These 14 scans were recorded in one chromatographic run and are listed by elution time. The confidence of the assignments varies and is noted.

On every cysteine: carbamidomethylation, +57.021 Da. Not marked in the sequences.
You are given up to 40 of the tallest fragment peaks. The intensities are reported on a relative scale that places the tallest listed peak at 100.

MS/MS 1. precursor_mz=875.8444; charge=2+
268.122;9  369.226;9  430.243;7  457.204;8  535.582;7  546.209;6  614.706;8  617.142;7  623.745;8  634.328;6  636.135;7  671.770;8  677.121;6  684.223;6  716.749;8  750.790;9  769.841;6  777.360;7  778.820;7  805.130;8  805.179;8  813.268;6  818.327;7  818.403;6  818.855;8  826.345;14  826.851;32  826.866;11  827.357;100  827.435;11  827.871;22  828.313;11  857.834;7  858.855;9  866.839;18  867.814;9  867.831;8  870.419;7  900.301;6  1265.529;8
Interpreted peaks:
ion	m/z
y14^2	818.327
b6	684.223
b7	813.268
b8	900.301
y11-H3PO4	1265.529
b5-H3PO4	457.204
precursor-H3PO4^2	826.851
precursor-H2O^2	866.839
Best match: DSGKS(+79.97)EESSHYSTEK (moderate, 75%) / DS(+79.97)GKSEESSHYSTEK (very weak, 10%)
These differ only in where the modification sits.
Species: Homo sapiens

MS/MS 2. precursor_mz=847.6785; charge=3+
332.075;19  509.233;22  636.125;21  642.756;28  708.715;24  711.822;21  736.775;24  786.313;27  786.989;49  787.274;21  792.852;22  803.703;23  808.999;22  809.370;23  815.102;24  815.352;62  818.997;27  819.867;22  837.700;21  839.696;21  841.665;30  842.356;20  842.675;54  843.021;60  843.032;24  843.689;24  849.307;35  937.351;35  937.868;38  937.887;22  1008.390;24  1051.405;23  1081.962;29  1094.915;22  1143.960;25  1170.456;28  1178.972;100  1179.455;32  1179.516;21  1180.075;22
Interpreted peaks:
ion	m/z
y20^2	1051.405
y21^2	1094.915
y23^2	1178.972
y23^3	786.313
b15^2	711.822
y15-NH3^2	849.307
y23-NH3^2	1170.456
b6-H2O	509.233
b10-H2O	809.370
precursor-H2O^3	841.665
Best match: SPPASSAASADQHSQSGSSS(+79.97)DNTER (very weak, 25%) / SPPASSAASADQHSQSGSS(+79.97)SDNTER (very weak, 15%) / SPPASSAASADQHSQSGS(+79.97)SSDNTER (very weak, 10%) / SPPASSAASADQHSQSGSSSDNT(+79.97)ER (very weak, 5%)
These differ only in where the modification sits.

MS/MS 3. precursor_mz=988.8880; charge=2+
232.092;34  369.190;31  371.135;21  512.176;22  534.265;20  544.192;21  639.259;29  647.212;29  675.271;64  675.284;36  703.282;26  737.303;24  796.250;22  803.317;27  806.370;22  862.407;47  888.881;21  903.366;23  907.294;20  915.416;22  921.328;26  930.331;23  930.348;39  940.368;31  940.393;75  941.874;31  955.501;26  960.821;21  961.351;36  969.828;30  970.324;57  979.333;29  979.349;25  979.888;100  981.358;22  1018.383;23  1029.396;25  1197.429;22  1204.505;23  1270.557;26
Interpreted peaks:
ion	m/z
y5	534.265
y9	862.407
y10	1029.396
b6	675.271
y12-H2O	1197.429
y13-H3PO4	1204.505
b5-H2O	544.192
b9-H2O	930.348
precursor-H2O^2	979.888
internal GSS	232.092
Best match: GDCQTLSEGS(+79.97)PGSSQSGSR (weak, 45%) / GDCQTLS(+79.97)EGSPGSSQSGSR (very weak, 10%)
These differ only in where the modification sits.

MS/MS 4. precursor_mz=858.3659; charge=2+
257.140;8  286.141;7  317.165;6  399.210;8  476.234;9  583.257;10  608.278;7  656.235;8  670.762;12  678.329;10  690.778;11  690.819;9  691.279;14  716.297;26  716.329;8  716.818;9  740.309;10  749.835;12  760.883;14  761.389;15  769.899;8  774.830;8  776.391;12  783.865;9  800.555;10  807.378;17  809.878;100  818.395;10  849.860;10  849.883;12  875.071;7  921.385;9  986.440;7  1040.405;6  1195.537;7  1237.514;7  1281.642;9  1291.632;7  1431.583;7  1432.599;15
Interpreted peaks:
ion	m/z
y8	776.391
y13	1431.583
y13^2	716.297
b5	583.257
a2	257.140
precursor-NH3^2	849.860
Best match: FHPNSNY(+79.97)VATGSADR (weak, 55%)

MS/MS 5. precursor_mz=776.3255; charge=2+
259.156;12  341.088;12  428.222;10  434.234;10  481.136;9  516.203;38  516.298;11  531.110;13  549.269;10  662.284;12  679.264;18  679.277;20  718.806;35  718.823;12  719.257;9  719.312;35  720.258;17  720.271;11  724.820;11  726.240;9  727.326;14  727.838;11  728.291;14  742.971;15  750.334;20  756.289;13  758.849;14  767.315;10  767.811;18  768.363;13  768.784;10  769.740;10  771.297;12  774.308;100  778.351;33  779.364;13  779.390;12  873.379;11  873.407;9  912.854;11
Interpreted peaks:
ion	m/z
y6	774.308
y7	873.379
y11^2	718.806
b4	516.203
b5	679.264
b6	778.351
y6-H2O	756.289
precursor-H3PO4^2	727.326
precursor-H2O^2	767.315
precursor-NH3^2	767.811
internal PY(+79.97)	341.088
y11^2 M+1	719.312
Best match: DREDYVPY(+79.97)TGEK (strong, 85%)
Calculated monoisotopic mass: 1550.6290 Da; Species: Homo sapiens; Order taken from the database: R2-D4, P7-K12

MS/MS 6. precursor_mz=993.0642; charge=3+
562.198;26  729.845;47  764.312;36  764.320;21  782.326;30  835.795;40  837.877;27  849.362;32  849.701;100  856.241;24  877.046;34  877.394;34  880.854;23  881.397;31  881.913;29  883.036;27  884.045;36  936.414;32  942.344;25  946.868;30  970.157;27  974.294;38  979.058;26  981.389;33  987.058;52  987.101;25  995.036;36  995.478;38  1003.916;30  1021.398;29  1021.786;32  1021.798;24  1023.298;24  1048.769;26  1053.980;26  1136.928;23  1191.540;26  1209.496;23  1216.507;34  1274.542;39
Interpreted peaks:
ion	m/z
y8	936.414
y13^2	729.845
y15^2	837.877
y16^2	881.397
y23^3	849.362
y24^3	883.036
b7	974.294
b16^2	942.344
b18^2	1021.398
y22-NH3^2	1216.507
precursor-H2O^3	987.058
Best match: Y(+79.97)STPTY(+79.97)TGGQSESHVQSASEDTVTER (very weak, 20%) / YST(+79.97)PTY(+79.97)TGGQSESHVQSASEDTVTER (very weak, 10%) / YS(+79.97)TPTY(+79.97)TGGQSESHVQSASEDTVTER (very weak, 5%)
These differ only in where the modification sits.

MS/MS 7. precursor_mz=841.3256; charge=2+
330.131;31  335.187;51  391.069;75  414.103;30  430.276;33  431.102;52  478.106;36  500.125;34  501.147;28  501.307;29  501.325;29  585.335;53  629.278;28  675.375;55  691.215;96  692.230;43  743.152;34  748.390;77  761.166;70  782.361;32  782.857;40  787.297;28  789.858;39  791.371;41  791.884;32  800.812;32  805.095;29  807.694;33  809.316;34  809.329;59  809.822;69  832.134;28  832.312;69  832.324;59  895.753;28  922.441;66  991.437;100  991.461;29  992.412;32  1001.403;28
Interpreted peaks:
ion	m/z
y3	335.187
y5	585.335
y6	748.390
y7	991.437
b2	391.069
b3	478.106
b5	691.215
b3-CH4SO	414.103
precursor-H2O^2	832.312
Best match: M(+15.99)Y(+79.97)SNVY(+79.97)YHITSK (strong, 85%) / M(+15.99)Y(+79.97)SNVYY(+79.97)HITSK (very weak, 10%)
These differ only in where the modification sits.
Calculated monoisotopic mass: 1680.6296 Da; Species: Homo sapiens; Order taken from the database: M1-Y2, N4-V5, H8-I9, T10-K12

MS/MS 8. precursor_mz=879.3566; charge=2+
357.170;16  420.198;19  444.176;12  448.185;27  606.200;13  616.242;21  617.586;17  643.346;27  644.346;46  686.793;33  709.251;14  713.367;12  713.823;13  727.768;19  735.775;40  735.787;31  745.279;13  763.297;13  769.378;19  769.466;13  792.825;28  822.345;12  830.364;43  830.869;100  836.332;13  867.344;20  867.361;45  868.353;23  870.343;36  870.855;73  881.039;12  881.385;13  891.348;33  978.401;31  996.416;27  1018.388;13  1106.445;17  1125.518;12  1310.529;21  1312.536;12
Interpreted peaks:
ion	m/z
y5	643.346
y7	867.361
y11	1310.529
y12^2	735.787
b4	448.185
b7	763.297
b8	891.348
y7-H3PO4	769.378
y8-NH3	978.401
y9-H2O	1106.445
y12-H3PO4^2	686.793
b6-H2O	616.242
b7-H2O	745.279
precursor-H3PO4^2	830.364
precursor-H2O^2	870.343
precursor-NH3^2	870.855
internal GEEQ	444.176
Best match: SSLCGEEQGS(+79.97)PEELR (strong, 90%)
Calculated monoisotopic mass: 1756.6975 Da; Species: Homo sapiens; Order taken from the database: S1-L3, G5-E7, G9-S10, P11-R15

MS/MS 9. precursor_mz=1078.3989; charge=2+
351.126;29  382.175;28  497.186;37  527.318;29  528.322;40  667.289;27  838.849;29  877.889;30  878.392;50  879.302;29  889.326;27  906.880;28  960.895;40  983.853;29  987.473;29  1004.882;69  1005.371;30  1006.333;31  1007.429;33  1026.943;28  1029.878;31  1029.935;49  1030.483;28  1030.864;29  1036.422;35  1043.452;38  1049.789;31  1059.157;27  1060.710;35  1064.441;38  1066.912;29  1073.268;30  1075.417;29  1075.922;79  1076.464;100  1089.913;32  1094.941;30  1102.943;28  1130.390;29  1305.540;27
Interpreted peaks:
ion	m/z
y4	497.186
b6-H2O	667.289
Best match: YAALS(+79.97)VDGEDENEGEDYAE (weak, 55%) / YAALSVDGEDENEGEDY(+79.97)AE (very weak, 5%)
These differ only in where the modification sits.

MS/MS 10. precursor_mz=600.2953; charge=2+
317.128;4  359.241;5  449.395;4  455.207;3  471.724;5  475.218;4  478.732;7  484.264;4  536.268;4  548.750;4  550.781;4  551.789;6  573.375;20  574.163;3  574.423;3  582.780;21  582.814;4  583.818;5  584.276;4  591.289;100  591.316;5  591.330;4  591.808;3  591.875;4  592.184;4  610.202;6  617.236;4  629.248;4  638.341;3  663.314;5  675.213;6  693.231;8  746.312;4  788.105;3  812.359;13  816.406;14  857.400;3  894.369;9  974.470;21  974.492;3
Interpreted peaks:
ion	m/z
y3	359.241
y5	573.375
y6	816.406
y8	974.470
y9^2	536.268
y8-H2O^2	478.732
precursor-H2O^2	591.289
Best match: QPGTY(+79.97)TLALR (very strong, 99%)
Calculated monoisotopic mass: 1198.5747 Da; Species: Homo sapiens; Order taken from the database: G3-T4, T6-L7, A8-R10

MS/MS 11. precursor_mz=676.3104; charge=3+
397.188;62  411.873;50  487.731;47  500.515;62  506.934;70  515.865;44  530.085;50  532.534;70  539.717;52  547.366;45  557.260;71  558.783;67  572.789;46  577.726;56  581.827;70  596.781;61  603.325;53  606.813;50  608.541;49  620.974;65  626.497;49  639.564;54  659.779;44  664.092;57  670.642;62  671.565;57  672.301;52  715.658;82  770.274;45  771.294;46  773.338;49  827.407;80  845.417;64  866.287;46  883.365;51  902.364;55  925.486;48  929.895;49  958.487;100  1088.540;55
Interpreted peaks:
ion	m/z
y6	770.274
y7	883.365
b8	845.417
b9	958.487
b11^2	572.789
y5-H3PO4	557.260
y6-H3PO4	672.301
b8-H2O	827.407
precursor-NH3^3	670.642
Best match: ISHSLYSGIEGLDES(+79.97)PSR (moderate, 80%) / ISHSLYSGIEGLDESPS(+79.97)R (very weak, 10%)
These differ only in where the modification sits.
Species: Homo sapiens

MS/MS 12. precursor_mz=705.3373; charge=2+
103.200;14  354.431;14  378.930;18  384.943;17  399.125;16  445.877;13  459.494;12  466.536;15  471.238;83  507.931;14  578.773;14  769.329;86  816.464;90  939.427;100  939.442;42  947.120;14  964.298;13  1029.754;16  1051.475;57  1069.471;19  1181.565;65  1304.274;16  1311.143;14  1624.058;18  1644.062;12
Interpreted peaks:
ion	m/z
y5	769.329
y7	939.427
y9	1181.565
b4	471.238
Best match: EVLEGLEY(+79.97)LHK (moderate, 75%)

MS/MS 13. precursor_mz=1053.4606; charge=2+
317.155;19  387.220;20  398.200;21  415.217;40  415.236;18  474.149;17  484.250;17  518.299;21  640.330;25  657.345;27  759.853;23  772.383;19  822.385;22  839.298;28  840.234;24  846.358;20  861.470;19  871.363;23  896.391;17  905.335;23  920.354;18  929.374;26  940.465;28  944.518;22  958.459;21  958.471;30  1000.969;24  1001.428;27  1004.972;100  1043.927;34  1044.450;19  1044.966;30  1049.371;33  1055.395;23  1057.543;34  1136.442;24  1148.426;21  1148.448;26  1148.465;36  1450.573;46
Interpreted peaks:
ion	m/z
y7	920.354
y8	1049.371
y9	1148.448
y14^2	846.358
b4	415.217
b6	657.345
b7	772.383
b9	958.471
b10	1057.543
b9-H2O	940.465
precursor-H2O^2	1044.450
precursor-NH3^2	1044.966
Best match: ISDVIEDSVVEDY(+79.97)NSVDK (moderate, 75%) / ISDVIEDSVVEDYNS(+79.97)VDK (very weak, 15%)
These differ only in where the modification sits.
Species: Homo sapiens

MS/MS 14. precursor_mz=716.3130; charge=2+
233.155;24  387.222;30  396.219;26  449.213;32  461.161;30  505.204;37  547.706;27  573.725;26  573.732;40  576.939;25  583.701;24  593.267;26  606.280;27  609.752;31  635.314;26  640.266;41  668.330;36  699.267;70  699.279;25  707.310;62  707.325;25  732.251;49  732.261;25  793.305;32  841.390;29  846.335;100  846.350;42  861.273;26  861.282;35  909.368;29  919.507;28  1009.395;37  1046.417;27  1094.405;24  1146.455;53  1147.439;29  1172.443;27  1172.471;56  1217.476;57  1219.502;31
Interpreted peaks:
ion	m/z
y4	732.251
y5	861.282
y8	1146.455
y8^2	573.732
y9	1217.476
b4	387.222
precursor-H2O^2	707.310
Best match: TIATALEY(+79.97)VY(+79.97)K (very strong, 99%)
Calculated monoisotopic mass: 1430.6136 Da; Species: Homo sapiens; Order taken from the database: T1-I2, A5-L6, Y8-K11

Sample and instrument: The sample was sourced from Homo sapiens. The sample: strain: HEK293T; material: cell lysate; extract: TiO2 phosphopeptide enrichment. Proteolysis: trypsin.